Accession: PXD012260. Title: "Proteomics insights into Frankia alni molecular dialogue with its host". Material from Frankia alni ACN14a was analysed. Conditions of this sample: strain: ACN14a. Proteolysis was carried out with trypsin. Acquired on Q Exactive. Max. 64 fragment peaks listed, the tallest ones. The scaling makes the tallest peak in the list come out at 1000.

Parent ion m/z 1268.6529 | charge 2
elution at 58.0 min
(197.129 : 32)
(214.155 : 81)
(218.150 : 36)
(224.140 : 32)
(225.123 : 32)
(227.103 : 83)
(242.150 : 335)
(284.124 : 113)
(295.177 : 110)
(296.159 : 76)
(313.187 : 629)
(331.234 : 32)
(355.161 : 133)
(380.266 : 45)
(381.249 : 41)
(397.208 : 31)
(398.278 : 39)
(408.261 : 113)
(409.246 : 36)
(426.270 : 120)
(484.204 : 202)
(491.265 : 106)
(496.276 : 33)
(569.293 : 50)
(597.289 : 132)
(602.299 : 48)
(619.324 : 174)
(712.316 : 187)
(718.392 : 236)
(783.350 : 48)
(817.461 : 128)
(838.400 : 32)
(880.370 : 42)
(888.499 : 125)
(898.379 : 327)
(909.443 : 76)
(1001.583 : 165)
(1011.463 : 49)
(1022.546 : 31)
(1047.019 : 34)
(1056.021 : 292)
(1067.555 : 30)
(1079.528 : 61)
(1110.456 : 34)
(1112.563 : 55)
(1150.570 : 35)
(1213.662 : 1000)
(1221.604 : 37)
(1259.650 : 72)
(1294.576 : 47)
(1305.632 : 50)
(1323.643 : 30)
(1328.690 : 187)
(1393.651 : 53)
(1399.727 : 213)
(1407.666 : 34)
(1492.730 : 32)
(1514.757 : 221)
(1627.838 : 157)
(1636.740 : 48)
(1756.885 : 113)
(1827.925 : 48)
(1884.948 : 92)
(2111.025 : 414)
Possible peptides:
  QLALPEGAELDADPDLAVVQC(+57.02)LAK (confidence 99%)
Calculated mass: 2535.2891 Da
Mass error: +0.9 ppm
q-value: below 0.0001
Precursor neutral mass: 2535.291 Da
Identified fragments: 218.150 (y2 +AK); 331.234 (y3 +L); 491.265 (y4 +C(+57.02)); 619.324 (y5 +Q); 718.392 (y6 +V); 817.461 (y7 +V); 888.499 (y8 +A); 1001.583 (y9 +L); 1213.662 (y11 +PD); 1328.690 (y12 +D); 1399.727 (y13 +A); 1514.757 (y14 +D); 1627.838 (y15 +L); 1756.885 (y16 +E); 1827.925 (y17 +A); 1884.948 (y18 +G); 2111.025 (y20 +PE); 1056.021 (y20(2+)); 1112.563 (y21(2+) +L); 242.150 (b2 +QL); 313.187 (b3 +A); 426.270 (b4 +L); 1022.546 (b10); 1323.643 (b13 +DAD); 602.299 (y5-NH3); 1047.019 (y20-H2O(2+)); 224.140 (b2-H2O); 225.123 (b2-NH3); 295.177 (b3-H2O); 296.159 (b3-NH3); 408.261 (b4-H2O); 409.246 (b4-NH3); 1305.632 (b13-H2O); 214.155 (a2); 398.278 (a4); 1259.650 (precursor-H2O(2+)); 227.103 (internal PE); 284.124 (internal PEG); 355.161 (internal PEGA); 397.208 (internal LPEG); 484.204 (internal PEGAE); 496.276 (internal PDLAV); 597.289 (internal PEGAEL)